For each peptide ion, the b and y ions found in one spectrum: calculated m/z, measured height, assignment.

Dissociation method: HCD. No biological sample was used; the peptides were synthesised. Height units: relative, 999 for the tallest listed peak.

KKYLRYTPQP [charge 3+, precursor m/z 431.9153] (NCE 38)
BEGIN PEAKS
116.071 : 999 <y1>
129.102 : 613 <b2++>
244.129 : 8 <y2>
257.197 : 37 <b2>
345.227 : 12 <b5++>
420.261 : 13 <b3>
426.758 : 25 <b6++>
437.743 : 10 <y7++>
477.282 : 142 <b7++>
525.808 : 47 <b8++>
583.322 : 18 <y9++>
689.446 : 25 <b5>
953.557 : 43 <b7>
END PEAKS

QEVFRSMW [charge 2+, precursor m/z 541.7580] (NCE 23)
BEGIN PEAKS
205.097 : 999 <y1>
258.108 : 261 <b2>
336.138 : 82 <y2>
357.177 : 118 <b3>
363.673 : 17 <y5++>
374.193 : 13 <b6++>
413.207 : 151 <y6++>
423.170 : 52 <y3>
439.713 : 88 <b7++>
477.729 : 8 <y7++>
504.245 : 18 <b4>
579.271 : 340 <y4>
660.346 : 24 <b5>
726.339 : 622 <y5>
747.378 : 30 <b6>
825.408 : 562 <y6>
878.419 : 194 <b7>
954.450 : 69 <y7>
END PEAKS

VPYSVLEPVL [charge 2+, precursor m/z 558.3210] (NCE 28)
BEGIN PEAKS
132.102 : 607 <y1>
197.128 : 163 <b2>
328.223 : 201 <y3>
447.224 : 150 <b4>
546.292 : 153 <b5>
659.376 : 226 <b6>
788.419 : 999 <b7>
885.472 : 186 <b8>
984.540 : 108 <b9>
END PEAKS

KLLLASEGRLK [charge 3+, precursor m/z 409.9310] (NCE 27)
BEGIN PEAKS
147.113 : 121 <y1>
234.681 : 8 <b4++>
237.163 : 269 <y4++>
242.186 : 101 <b2>
260.197 : 38 <y2>
270.199 : 18 <b5++>
301.685 : 118 <y5++>
313.715 : 15 <b6++>
345.201 : 671 <y6++>
355.270 : 246 <b3>
380.719 : 421 <y7++>
416.298 : 30 <y3>
437.261 : 594 <y8++>
468.354 : 486 <b4>
473.319 : 804 <y4>
484.798 : 174 <b9++>
493.803 : 999 <y9++>
539.392 : 264 <b5>
541.340 : 107 <b10++>
550.345 : 918 <y10++>
602.362 : 432 <y5>
626.424 : 74 <b6>
689.394 : 668 <y6>
755.466 : 14 <b7>
760.431 : 512 <y7>
812.488 : 6 <b8>
873.515 : 235 <y8>
986.599 : 15 <y9>
END PEAKS

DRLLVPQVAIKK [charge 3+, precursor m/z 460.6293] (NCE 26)
BEGIN PEAKS
147.113 : 71 <y1>
230.168 : 9 <y4++>
249.655 : 15 <b4++>
272.135 : 9 <b2>
275.208 : 49 <y2>
279.702 : 36 <y5++>
299.190 : 22 <b5++>
347.716 : 77 <b6++>
385.219 : 56 <b3>
388.292 : 49 <y3>
392.258 : 999 <y7++>
411.745 : 62 <b7++>
441.792 : 21 <y8++>
459.329 : 274 <y4>
496.798 : 10 <b9++>
498.303 : 550 <b4>
554.876 : 3 <y10++>
558.397 : 278 <y5>
597.372 : 966 <b5>
686.456 : 85 <y6>
783.509 : 264 <y7>
822.483 : 106 <b7>
882.577 : 2 <y8>
921.552 : 7 <b8>
992.589 : 7 <b9>
1105.673 : 5 <b10>
END PEAKS

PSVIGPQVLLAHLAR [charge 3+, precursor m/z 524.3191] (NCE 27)
BEGIN PEAKS
185.092 : 188 <b2>
284.160 : 298 <b3>
397.245 : 136 <b4>
496.299 : 290 <y4>
559.346 : 425 <y10++>
567.336 : 317 <y5>
587.856 : 999 <y11++>
644.398 : 675 <y12++>
679.377 : 162 <b7>
680.420 : 440 <y6>
693.933 : 367 <y13++>
737.449 : 546 <y14++>
778.446 : 183 <b8>
793.504 : 221 <y7>
892.573 : 165 <y8>
END PEAKS

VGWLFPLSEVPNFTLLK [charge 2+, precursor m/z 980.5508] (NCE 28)
BEGIN PEAKS
343.176 : 292 <b3>
456.261 : 184 <b4>
603.329 : 322 <b5>
679.390 : 136 <y12++>
752.924 : 160 <y13++>
813.466 : 39 <b7>
832.493 : 296 <y7>
1147.636 : 54 <y10>
1260.720 : 40 <y11>
1357.773 : 999 <y12>
1504.841 : 151 <y13>
END PEAKS

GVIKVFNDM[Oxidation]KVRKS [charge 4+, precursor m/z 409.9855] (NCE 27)
BEGIN PEAKS
106.050 : 76 <y1>
157.097 : 131 <b2>
234.145 : 9 <y2>
255.486 : 27 <y6+++>
309.208 : 18 <y5++>
380.866 : 14 <y9+++>
382.726 : 163 <y6++>
390.246 : 37 <y3>
440.239 : 59 <y7++>
456.587 : 310 <y11+++>
489.314 : 37 <y4>
494.282 : 660 <y12+++>
497.261 : 144 <y8++>
497.345 : 34 <b5>
527.304 : 20 <y13+++>
570.795 : 288 <y9++>
617.409 : 26 <y5>
620.329 : 999 <y10++>
684.377 : 360 <y11++>
764.445 : 23 <y6>
879.472 : 11 <y7>
993.515 : 14 <y8>
END PEAKS

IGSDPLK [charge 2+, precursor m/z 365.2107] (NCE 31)
BEGIN PEAKS
147.113 : 253 <y1>
171.113 : 100 <b2>
258.145 : 17 <b3>
260.197 : 130 <y2>
357.250 : 999 <y3>
373.172 : 33 <b4>
470.225 : 67 <b5>
472.277 : 50 <y4>
559.309 : 71 <y5>
616.330 : 686 <y6>
END PEAKS

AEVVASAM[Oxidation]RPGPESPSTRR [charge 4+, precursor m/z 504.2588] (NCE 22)
BEGIN PEAKS
201.087 : 370 <b2>
300.155 : 175 <b3>
352.196 : 31 <y6++>
399.224 : 51 <b4>
462.902 : 11 <y12+++>
465.244 : 11 <y8++>
466.237 : 12 <b9++>
470.261 : 19 <b5>
486.581 : 42 <y13+++>
515.591 : 193 <y14+++>
539.271 : 631 <y15+++>
542.281 : 11 <y10++>
557.293 : 27 <b6>
572.293 : 846 <y16+++>
591.800 : 6 <b12++>
605.316 : 999 <y17+++>
620.331 : 6 <y11++>
648.330 : 28 <y18+++>
808.402 : 8 <y15++>
END PEAKS

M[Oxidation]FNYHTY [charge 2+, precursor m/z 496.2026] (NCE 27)
BEGIN PEAKS
182.081 : 324 <y1>
283.129 : 824 <y2>
295.111 : 470 <b2>
355.142 : 140 <b5++>
405.666 : 250 <b6++>
409.154 : 189 <b3>
420.188 : 543 <y3>
422.685 : 30 <y6++>
572.217 : 180 <b4>
583.251 : 343 <y4>
697.294 : 999 <y5>
709.276 : 147 <b5>
810.324 : 77 <b6>
844.362 : 454 <y6>
END PEAKS

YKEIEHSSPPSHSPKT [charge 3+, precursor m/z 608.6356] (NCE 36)
BEGIN PEAKS
120.066 : 137 <y1>
248.160 : 269 <y2>
292.166 : 375 <b2>
345.213 : 728 <y3>
377.198 : 66 <y7++>
400.701 : 218 <b6++>
421.208 : 336 <b3>
425.725 : 467 <y8++>
432.245 : 370 <y4>
444.217 : 137 <b7++>
487.733 : 63 <b8++>
512.757 : 54 <y10++>
534.292 : 42 <b4>
536.259 : 91 <b9++>
569.304 : 147 <y5>
581.286 : 172 <y11++>
628.301 : 60 <b11++>
645.807 : 48 <y12++>
656.336 : 137 <y6>
663.335 : 116 <b5>
696.831 : 29 <b12++>
702.349 : 59 <y13++>
740.347 : 86 <b13++>
753.389 : 579 <y7>
766.871 : 204 <y14++>
800.394 : 169 <b6>
830.918 : 103 <y15++>
850.442 : 999 <y8>
887.426 : 80 <b7>
937.474 : 294 <y9>
974.458 : 143 <b8>
1024.506 : 261 <y10>
1161.565 : 76 <y11>
1255.595 : 39 <b11>
1290.607 : 24 <y12>
1479.686 : 19 <b13>
END PEAKS

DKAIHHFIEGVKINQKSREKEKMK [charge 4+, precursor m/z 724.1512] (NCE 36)
BEGIN PEAKS
147.113 : 999 <y1>
244.129 : 584 <b2>
278.153 : 748 <y2>
315.166 : 758 <b3>
351.688 : 168 <b6++>
406.248 : 206 <y3>
425.222 : 384 <b7++>
428.250 : 147 <b4>
431.243 : 124 <y10+++>
459.254 : 360 <b12+++>
481.764 : 261 <b8++>
535.291 : 175 <y4>
546.285 : 148 <b9++>
549.651 : 190 <y13+++>
565.309 : 741 <b5>
574.796 : 208 <b10++>
601.680 : 121 <y15+++>
624.330 : 141 <b11++>
646.361 : 83 <y10++>
663.386 : 92 <y5>
688.378 : 135 <b12++>
702.368 : 354 <b6>
703.383 : 518 <y11++>
731.412 : 131 <y18+++>
759.925 : 510 <y12++>
777.099 : 368 <y19+++>
822.785 : 378 <y20+++>
823.972 : 452 <y13++>
849.437 : 215 <b7>
884.159 : 247 <y22+++>
902.017 : 373 <y15++>
966.538 : 415 <y16++>
1023.080 : 267 <y17++>
1035.562 : 96 <y8>
1096.615 : 536 <y18++>
1148.585 : 138 <b10>
1165.144 : 178 <y19++>
END PEAKS

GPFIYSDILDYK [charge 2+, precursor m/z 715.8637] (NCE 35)
BEGIN PEAKS
147.113 : 571 <y1>
155.081 : 999 <b2>
302.150 : 901 <b3>
310.176 : 490 <y2>
415.234 : 132 <b4>
425.203 : 324 <y3>
538.287 : 214 <y4>
651.371 : 163 <y5>
766.398 : 125 <y6>
853.430 : 236 <y7>
1016.494 : 425 <y8>
1129.578 : 115 <y9>
1276.646 : 74 <y10>
END PEAKS